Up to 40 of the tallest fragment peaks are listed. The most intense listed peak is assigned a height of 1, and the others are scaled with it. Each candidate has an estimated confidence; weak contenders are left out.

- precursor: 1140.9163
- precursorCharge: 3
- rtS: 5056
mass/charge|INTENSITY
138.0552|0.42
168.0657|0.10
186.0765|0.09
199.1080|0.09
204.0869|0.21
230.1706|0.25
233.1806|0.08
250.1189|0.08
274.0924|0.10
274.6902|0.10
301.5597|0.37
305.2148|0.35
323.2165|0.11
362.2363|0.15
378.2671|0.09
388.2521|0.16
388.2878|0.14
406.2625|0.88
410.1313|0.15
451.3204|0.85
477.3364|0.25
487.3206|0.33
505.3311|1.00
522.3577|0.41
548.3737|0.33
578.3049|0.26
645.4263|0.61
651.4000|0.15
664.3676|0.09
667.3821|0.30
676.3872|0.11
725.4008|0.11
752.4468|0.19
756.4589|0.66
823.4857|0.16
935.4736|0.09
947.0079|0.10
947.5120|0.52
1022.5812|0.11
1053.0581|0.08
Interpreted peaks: y1 +K[+304.2071] = 451.3204, y2 +P = 548.3737, y2^2 = 274.6902, y3 +P = 645.4263, y3^2 = 323.2165, y9^2 = 664.3676, y14^2 = 947.5120, y16^2 +PN = 1053.0581, whole tag = 305.2148
Sequence: [+304.2071]-SDPTSEGPGPSPNPPSWVRPDNEAPPK[+304.2071]
Confidence: 60%

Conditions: Source species: Mus musculus. The protease used was trypsin. Instrument: Q Exactive HF; fragmentation: HCD.